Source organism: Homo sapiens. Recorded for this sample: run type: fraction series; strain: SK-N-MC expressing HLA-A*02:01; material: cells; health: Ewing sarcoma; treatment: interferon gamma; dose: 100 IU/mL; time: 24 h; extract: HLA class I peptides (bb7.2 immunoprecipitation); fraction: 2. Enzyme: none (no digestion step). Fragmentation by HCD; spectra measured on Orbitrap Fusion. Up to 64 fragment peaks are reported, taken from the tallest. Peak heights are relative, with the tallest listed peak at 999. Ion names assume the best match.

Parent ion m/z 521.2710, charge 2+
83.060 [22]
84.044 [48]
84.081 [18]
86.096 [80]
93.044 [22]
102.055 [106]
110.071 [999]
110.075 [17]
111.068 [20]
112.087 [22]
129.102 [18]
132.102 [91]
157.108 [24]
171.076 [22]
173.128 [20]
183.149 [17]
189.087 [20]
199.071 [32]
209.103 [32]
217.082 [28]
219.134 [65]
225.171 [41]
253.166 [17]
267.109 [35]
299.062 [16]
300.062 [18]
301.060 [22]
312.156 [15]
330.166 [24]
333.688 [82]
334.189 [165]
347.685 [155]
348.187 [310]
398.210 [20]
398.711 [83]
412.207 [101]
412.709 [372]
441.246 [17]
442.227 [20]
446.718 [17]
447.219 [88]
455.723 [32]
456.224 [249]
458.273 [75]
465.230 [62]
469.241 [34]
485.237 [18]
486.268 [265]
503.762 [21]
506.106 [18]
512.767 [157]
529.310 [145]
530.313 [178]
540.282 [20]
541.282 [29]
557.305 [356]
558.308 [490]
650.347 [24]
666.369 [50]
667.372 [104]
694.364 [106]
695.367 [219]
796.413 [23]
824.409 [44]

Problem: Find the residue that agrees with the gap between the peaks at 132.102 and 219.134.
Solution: Delta = 87.032; match: serine (S) (residue mass 87.032).

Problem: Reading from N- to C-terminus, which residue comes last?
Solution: It is leucine or isoleucine (L/I).

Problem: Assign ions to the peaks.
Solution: 84.044 (Imm-E-18) | 86.096 (Imm-L/I) | 102.055 (Imm-E) | 110.071 (Imm-H) | 112.087 (Imm-R-17) | 132.102 (y1) | 219.134 (y2) | 253.166 (b2-17) | 330.166 (y3-18) | 347.685 (b6(2+)) | 412.207 (b7(2+)) | 446.718 (b8-18(2+)) | 455.723 (b8(2+)) | 458.273 (a4) | 469.241 (b4-17) | 485.237 (y4) | 486.268 (b4) | 529.310 (a5) | 540.282 (b5-17) | 557.305 (b5) | 666.369 (a6) | 694.364 (b6)

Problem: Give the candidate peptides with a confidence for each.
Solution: RLSEAHESL (confident)

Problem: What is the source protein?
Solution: Angiomotin-like protein 2 (AMOTL2, Q9Y2J4), residues 354 to 362.

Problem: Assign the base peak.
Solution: The ion at m/z 110.071 is Imm-H, corresponding to the immonium ion of histidine.

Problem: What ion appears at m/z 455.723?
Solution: Peak at m/z 455.723, assigned b8(2+): the first 8 residues (RLSEAHES), charge 2+.

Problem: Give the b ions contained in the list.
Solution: b4, b5, b6, b7 and b8.